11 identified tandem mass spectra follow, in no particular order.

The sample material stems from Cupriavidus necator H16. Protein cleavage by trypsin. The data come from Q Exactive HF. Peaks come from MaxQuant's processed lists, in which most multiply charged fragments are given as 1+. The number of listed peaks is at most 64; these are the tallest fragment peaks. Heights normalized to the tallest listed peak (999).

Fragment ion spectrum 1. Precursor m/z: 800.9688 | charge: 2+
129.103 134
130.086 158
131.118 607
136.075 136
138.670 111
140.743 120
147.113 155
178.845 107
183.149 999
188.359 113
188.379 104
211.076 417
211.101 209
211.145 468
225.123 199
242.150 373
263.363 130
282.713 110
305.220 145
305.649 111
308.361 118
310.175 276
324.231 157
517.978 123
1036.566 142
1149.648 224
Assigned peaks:
* 242.150 = b2
* 310.175 = y2
* 1149.648 = y10
* 225.123 = b2-NH3
* 130.086 = y1-NH3
* 324.231 = internal-PIL
* 147.113 = y1
* 1036.566 = y9
* 136.075 = Imm-Y
* 129.103 = y1-H2O
Candidate peptides:
* LQPILGQTIVIDYK | strong
Formula: C75H125N17O21; Residues the ladder does not order: L1-Q2, P3-I4, G6-D12

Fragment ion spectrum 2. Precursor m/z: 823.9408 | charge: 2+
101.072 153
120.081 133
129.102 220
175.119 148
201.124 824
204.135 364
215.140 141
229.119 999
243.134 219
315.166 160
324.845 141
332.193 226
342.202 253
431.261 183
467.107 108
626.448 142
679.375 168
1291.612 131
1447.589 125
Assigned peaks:
* 229.119 = b2
* 201.124 = a2
* 204.135 = y2
* 342.202 = b3
* 332.193 = y3
* 129.102 = y1-H2O
* 243.134 = internal-LE
* 431.261 = y4
* 679.375 = y6
* 315.166 = y3-NH3
* 101.072 = Imm-Q
* 215.140 = internal-LE-CO
* 120.081 = Imm-F
Candidate peptides:
* DLLEANAQIFTVQGK | strong
Formula: C73H119N19O24; Residues the ladder does not order: D1-L2, E4-I9, F10-T11, G14-K15

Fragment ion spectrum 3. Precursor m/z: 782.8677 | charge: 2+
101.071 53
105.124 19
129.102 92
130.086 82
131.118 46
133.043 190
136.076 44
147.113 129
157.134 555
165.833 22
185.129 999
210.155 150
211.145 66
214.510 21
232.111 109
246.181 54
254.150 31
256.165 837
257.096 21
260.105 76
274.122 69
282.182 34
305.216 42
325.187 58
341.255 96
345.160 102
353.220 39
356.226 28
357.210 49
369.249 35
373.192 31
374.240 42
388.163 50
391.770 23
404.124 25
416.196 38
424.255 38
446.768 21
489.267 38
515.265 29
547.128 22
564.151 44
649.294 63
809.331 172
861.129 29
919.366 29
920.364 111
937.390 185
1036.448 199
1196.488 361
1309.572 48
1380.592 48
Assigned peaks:
* 185.129 = b2
* 256.165 = b3
* 157.134 = a2
* 1196.488 = y9
* 1036.448 = y8
* 133.043 = Imm-C(cam)
* 937.390 = y7
* 809.331 = y6
* 147.113 = y1
* 920.364 = y7-NH3
* 232.111 = internal-C(cam)V-CO
* 345.160 = internal-AIC(cam)
* 341.255 = a4
* 129.102 = y1-H2O
* 130.086 = y1-NH3
* 260.105 = internal-C(cam)V
* 274.122 = internal-IC(cam)
* 649.294 = y5
* 246.181 = y2
* 101.071 = Imm-Q
* 388.163 = internal-C(cam)VQ
* 357.210 = y3-NH3
* 1309.572 = y10
* 1380.592 = y11
* 564.151 = internal-QC(cam)C(cam)D
* 374.240 = y3
* 416.196 = internal-AAIC(cam)
* 489.267 = y4
* 369.249 = b4
* 373.192 = internal-IC(cam)V
* 919.366 = y7-H2O
* 356.226 = y3-H2O
* 404.124 = internal-C(cam)DQ
Candidate peptides:
* LAAIC(cam)VQC(cam)C(cam)DQVK | very strong
Formula: C63H109N19O21S3; Residues the ladder does not order: L1-A2

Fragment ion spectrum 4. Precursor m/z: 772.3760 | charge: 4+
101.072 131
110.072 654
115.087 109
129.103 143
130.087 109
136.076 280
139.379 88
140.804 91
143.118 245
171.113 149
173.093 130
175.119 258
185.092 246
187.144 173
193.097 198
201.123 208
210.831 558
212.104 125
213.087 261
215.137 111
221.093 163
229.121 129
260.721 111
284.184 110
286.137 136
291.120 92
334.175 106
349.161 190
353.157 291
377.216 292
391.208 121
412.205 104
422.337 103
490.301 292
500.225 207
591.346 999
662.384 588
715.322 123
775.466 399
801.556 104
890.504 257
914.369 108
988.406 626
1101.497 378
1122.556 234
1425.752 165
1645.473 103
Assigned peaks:
* 591.346 = y5
* 110.072 = Imm-H
* 988.406 = b9
* 662.384 = y6
* 775.466 = y7
* 1101.497 = b10
* 377.216 = y3
* 490.301 = y4
* 353.157 = b3
* 136.076 = Imm-Y
* 213.087 = internal-PD
* 175.119 = y1
* 890.504 = y8
* 185.092 = internal-PD-CO
* 143.118 = internal-GI-CO
* 201.123 = internal-DL-CO
* 500.225 = b4
* 349.161 = b6-H2O 2+
* 187.144 = internal-TL-CO
* 1425.752 = y13
* 171.113 = internal-GI
* 173.093 = internal-TA
* 229.121 = internal-DL
* 212.104 = internal-PN
* 715.322 = b6
* 215.137 = internal-TL
* 914.369 = b8-NH3
Candidate peptides:
* NTHFTNTDGIPDPNHYTTAVDLATLTTR | strong
Formula: C133H204N38O47; Residues the ladder does not order: N1-H3, T5-N6, T7-G9, P11-H15, Y16-V20

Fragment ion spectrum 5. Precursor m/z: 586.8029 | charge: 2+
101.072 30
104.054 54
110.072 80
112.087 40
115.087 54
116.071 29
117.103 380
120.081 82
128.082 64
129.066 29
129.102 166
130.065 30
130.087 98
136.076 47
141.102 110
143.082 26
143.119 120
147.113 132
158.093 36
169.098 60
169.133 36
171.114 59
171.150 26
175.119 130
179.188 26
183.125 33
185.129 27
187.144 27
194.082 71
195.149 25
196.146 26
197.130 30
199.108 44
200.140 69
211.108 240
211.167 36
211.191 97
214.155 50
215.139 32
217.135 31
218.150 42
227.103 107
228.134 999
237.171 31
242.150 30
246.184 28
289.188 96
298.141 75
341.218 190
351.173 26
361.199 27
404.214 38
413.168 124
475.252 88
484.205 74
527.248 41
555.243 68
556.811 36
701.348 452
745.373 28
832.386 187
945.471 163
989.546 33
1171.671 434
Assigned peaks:
* 228.134 = b2
* 701.348 = y7
* 211.108 = b2-NH3
* 341.218 = b3
* 832.386 = y8
* 129.102 = y1-H2O
* 945.471 = y9
* 147.113 = y1
* 413.168 = internal-PEAD
* 227.103 = internal-PE
* 130.087 = y1-NH3
* 289.188 = y3
* 475.252 = y5
* 298.141 = internal-PEA
* 484.205 = internal-PEADA
* 200.140 = a2
* 555.243 = internal-PEADAA
* 115.087 = internal-AA-CO
* 104.054 = Imm-M
* 214.155 = internal-QI-CO
* 199.108 = internal-PE-CO
* 218.150 = y2
* 404.214 = y4
* 242.150 = internal-QI
* 101.072 = Imm-Q
* 143.082 = internal-AA
* 351.173 = y7 2+
Candidate peptides:
* VQIMPEADAAK | very strong
Formula: C50H85N13O17S; Residues the ladder does not order: V1-Q2, P5-E6

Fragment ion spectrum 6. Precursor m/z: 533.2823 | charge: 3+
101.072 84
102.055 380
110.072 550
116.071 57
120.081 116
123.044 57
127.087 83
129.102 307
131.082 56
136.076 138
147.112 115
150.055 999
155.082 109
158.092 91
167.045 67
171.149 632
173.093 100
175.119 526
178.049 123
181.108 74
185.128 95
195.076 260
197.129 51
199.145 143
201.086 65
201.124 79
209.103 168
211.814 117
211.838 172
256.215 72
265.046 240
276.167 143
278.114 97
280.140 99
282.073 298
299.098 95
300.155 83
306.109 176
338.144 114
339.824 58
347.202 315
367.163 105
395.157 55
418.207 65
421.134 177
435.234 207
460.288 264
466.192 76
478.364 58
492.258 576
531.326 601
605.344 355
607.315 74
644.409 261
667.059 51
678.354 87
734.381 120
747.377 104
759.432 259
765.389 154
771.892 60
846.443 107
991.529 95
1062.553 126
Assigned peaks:
* 171.149 = a2
* 492.258 = y4
* 110.072 = Imm-H
* 175.119 = y1
* 102.055 = Imm-E
* 605.344 = y5
* 435.234 = y3
* 765.389 = b8
* 199.145 = b2
* 136.076 = Imm-Y
* 1062.553 = y10
* 734.381 = y6
* 338.144 = internal-EAH
* 846.443 = b9-H2O
* 747.377 = b8-H2O
* 280.140 = internal-AHA
* 991.529 = y9
* 158.092 = y1-NH3
* 678.354 = b7
* 300.155 = internal-VEA
* 607.315 = b6
* 418.207 = y3-NH3
Candidate peptides:
* VVEAHAASVELGPYR | very strong
Formula: C71H112N20O22; Residues the ladder does not order: E3-H5, P13-Y14

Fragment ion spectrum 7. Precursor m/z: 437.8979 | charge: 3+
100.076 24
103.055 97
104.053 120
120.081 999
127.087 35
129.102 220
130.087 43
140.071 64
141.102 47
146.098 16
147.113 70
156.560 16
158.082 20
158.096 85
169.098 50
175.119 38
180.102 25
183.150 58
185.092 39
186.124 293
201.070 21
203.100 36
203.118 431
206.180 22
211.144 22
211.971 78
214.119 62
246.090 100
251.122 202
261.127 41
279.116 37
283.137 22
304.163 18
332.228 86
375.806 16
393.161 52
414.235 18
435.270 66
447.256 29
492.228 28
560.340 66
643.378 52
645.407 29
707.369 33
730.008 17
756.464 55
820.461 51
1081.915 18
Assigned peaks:
* 120.081 = Imm-F
* 186.124 = internal-GK
* 129.102 = y1-H2O
* 251.122 = a2
* 104.053 = Imm-M
* 246.090 = internal-MN
* 332.228 = y3
* 147.113 = y1
* 560.340 = y5
* 214.119 = internal-NV
* 756.464 = y7-CH4SO
* 643.378 = y6-CH4SO
* 393.161 = b3
* 820.461 = y7
* 130.087 = y1-NH3
* 261.127 = internal-LM(ox)
* 279.116 = b2
* 707.369 = y6
* 447.256 = y4
* 492.228 = b4
* 414.235 = internal-LDGK
Candidate peptides:
* FMNVLM(ox)LDGKK | very strong
Formula: C58H98N14O16S2; Residues the ladder does not order: F1-M2, G9-K10

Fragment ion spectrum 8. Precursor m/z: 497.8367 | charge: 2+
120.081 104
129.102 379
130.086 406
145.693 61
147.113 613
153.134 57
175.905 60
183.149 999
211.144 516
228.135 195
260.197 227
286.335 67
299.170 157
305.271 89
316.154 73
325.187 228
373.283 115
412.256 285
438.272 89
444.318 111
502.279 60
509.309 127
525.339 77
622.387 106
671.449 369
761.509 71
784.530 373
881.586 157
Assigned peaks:
* 183.149 = a2
* 147.113 = y1
* 211.144 = b2
* 130.086 = y1-NH3
* 129.102 = y1-H2O
* 784.530 = y7
* 671.449 = y6
* 412.256 = internal-LNLA
* 325.187 = internal-PLN
* 260.197 = y2
* 228.135 = internal-LN
* 881.586 = y8
* 299.170 = internal-NLA
* 509.309 = internal-PLNLA
* 373.283 = y3
* 444.318 = y4
* 622.387 = b6
* 438.272 = b4
Candidate peptides:
* LPLNLALLK | very strong
Formula: C48H87N11O11; Residues the ladder does not order: none

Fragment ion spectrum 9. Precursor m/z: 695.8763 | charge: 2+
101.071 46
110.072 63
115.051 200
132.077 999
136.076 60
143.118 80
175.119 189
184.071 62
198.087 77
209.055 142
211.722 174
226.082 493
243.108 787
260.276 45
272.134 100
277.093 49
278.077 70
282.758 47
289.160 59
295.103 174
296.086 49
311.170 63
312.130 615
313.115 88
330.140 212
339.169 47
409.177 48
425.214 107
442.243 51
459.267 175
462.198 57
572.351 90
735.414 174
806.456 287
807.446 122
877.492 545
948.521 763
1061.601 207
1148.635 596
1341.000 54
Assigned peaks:
* 243.108 = b2
* 948.521 = y9
* 312.130 = b3-H2O
* 1148.635 = y11
* 877.492 = y8
* 226.082 = b2-NH3
* 806.456 = y7
* 330.140 = b3
* 1061.601 = y10
* 175.119 = y1
* 459.267 = y4
* 735.414 = y6
* 425.214 = b4-H2O
* 272.134 = y2-NH3
* 572.351 = y5
* 313.115 = b3-NH3
* 136.076 = Imm-Y
* 289.160 = y2
* 442.243 = y4-NH3
* 101.071 = Imm-Q
Candidate peptides:
* NQSLAAAYLGINR | very strong
Formula: C60H99N19O19; Residues the ladder does not order: N1-Q2, G10-I11

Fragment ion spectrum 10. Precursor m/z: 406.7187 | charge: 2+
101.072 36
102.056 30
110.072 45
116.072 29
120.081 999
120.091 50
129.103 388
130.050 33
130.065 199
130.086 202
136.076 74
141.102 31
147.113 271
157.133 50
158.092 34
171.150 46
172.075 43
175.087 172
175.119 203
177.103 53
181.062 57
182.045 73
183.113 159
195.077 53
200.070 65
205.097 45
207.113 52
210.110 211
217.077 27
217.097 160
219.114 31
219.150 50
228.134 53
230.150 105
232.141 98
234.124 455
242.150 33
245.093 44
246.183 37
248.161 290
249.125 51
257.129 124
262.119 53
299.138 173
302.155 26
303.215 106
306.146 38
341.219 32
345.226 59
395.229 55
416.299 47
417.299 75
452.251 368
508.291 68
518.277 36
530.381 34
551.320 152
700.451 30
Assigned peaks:
* 120.081 = Imm-F
* 234.124 = a2
* 129.103 = y1-H2O
* 452.251 = y4
* 248.161 = y2
* 147.113 = y1
* 130.086 = y1-NH3
* 551.320 = y5
* 230.150 = y2-H2O
* 395.229 = y3
* 262.119 = b2
* 177.103 = internal-GF-CO
* 249.125 = internal-FT
* 205.097 = internal-GF
* 245.093 = b2-NH3
* 306.146 = internal-GFT
Candidate peptides:
* NFVGFTK | very strong
Formula: C39H57N9O10; Residues the ladder does not order: N1-F2

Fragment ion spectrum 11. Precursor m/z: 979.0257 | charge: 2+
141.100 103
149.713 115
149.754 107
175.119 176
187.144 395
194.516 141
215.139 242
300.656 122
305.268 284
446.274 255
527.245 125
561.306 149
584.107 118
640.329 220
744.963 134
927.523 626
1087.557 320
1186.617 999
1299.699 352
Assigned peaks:
* 1186.617 = y11
* 927.523 = y9
* 187.144 = a2
* 1299.699 = y12
* 1087.557 = y10
* 446.274 = y4
* 215.139 = b2
* 640.329 = b7-H2O
* 175.119 = y1
* 561.306 = y5
* 527.245 = b6-H2O
Candidate peptides:
* TIDASGLIVC(cam)PGLVDLSAR | strong
Formula: C84H145N23O28S; Residues the ladder does not order: T1-I2, D3-L7, P11-V14, L16-A18